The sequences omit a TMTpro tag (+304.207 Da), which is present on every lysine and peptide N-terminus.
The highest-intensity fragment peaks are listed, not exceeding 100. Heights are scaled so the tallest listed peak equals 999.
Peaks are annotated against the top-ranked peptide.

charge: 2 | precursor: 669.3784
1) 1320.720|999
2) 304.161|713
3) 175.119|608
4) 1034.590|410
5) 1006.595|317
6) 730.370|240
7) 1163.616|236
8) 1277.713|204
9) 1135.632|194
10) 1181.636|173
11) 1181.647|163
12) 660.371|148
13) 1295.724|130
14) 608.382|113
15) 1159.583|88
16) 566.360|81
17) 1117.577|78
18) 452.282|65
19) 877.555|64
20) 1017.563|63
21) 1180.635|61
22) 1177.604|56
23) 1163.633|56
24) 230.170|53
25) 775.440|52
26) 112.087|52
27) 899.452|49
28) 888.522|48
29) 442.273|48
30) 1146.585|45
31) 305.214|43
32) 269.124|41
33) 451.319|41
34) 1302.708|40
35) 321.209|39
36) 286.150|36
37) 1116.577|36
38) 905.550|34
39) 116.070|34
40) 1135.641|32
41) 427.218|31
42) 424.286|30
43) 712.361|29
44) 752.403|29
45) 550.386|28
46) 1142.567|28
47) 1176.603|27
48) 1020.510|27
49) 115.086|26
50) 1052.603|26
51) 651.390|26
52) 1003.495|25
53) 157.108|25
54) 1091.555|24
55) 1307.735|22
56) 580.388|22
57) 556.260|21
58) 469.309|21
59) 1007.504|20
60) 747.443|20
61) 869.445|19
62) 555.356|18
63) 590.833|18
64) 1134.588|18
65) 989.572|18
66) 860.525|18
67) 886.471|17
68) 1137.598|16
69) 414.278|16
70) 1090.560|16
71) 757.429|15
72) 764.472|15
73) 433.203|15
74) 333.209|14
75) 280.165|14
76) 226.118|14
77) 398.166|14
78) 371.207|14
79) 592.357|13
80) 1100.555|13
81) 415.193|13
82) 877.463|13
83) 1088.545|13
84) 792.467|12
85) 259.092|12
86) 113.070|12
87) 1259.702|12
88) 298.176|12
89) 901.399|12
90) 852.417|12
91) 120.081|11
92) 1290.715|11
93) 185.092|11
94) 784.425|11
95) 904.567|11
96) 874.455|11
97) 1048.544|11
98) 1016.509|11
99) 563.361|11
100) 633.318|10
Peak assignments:
m/z 112.087: imm R-NH3
m/z 120.081: imm F
m/z 157.108: y1-H2O
m/z 175.119: y1
m/z 280.165: internal PSL-H2O
m/z 286.150: y2-H2O
m/z 298.176: internal PSL
m/z 304.161: y2
m/z 305.214: intact tag
m/z 415.193: y3-H2O
m/z 424.286: a1
m/z 427.218: internal PSLE
m/z 433.203: y3
m/z 452.282: b1
m/z 556.260: internal PSLEE
m/z 580.388: a2
m/z 608.382: b2
m/z 633.318: y5
m/z 660.371: prec-H2O++
m/z 712.361: y6-H2O
m/z 730.370: y6
m/z 764.472: a4
m/z 775.440: b4-NH3
m/z 792.467: b4
m/z 869.445: y7-NH3
m/z 877.555: a5
m/z 886.471: y7
m/z 888.522: b5-NH3
m/z 905.550: b5
m/z 1006.595: a6
m/z 1017.563: b6-NH3
m/z 1034.590: b6
m/z 1135.641: a7
m/z 1163.633: b7
Call: FRPSLEER - confident, 99%
Mods: only the fixed ones
Chemical formula: C53[13C]7H97N15[15N]2O17
Theoretical neutral mass: 1336.7424 Da
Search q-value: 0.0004
Residues the ladder does not order: none

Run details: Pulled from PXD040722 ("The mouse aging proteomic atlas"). Origin (species): Mus musculus. The digestion used trypsin. Note that the instrument was Orbitrap Fusion Lumos.